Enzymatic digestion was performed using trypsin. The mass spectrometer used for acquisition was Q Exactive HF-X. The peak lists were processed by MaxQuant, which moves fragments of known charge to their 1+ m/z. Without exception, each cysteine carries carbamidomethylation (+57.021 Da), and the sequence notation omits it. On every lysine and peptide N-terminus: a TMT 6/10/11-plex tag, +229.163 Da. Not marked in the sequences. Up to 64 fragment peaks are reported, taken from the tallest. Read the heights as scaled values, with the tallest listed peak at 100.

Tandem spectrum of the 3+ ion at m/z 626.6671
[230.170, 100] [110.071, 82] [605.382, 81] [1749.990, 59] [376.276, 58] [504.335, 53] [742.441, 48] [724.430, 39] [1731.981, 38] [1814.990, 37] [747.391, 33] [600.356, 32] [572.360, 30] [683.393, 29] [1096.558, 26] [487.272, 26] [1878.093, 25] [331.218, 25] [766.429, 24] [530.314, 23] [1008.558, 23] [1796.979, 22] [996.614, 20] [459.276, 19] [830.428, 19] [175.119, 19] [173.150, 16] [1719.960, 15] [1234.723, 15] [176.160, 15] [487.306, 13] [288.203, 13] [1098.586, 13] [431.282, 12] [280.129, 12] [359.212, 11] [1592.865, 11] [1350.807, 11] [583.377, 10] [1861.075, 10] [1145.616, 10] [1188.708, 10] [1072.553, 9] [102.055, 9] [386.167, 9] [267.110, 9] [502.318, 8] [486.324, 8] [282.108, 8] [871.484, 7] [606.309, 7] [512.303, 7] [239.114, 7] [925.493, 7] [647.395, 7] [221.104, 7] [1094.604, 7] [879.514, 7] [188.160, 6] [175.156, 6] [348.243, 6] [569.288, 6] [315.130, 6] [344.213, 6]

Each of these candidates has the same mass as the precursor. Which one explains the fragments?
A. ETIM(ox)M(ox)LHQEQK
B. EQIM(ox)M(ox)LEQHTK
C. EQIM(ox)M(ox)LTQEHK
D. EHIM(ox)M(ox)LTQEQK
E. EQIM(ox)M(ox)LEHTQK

Answer: E
Matches among the b and y ions: 3 for A, 7 for B, 6 for C, 3 for D and 9 for E.

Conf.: 99%
Assignments: 230.170 (whole tag), 110.071 (imm(H)), 605.382 (y3), 376.276 (y1), 504.335 (y2), 742.441 (y4), 724.430 (y4-H2O), 747.391 (b4), 600.356 (b3), 572.360 (a3), 683.393 (b4-CH4SO), 487.272 (b2), 331.218 (a1), 459.276 (a2), 830.428 (b5-CH4SO), 487.306 (y2-NH3), 359.212 (b1), 1072.553 (b7-CH4SO), 102.055 (imm(E)), 267.110 (internal EH), 486.324 (y2-H2O), 871.484 (y5), 239.114 (internal HT), 221.104 (internal HT-H2O)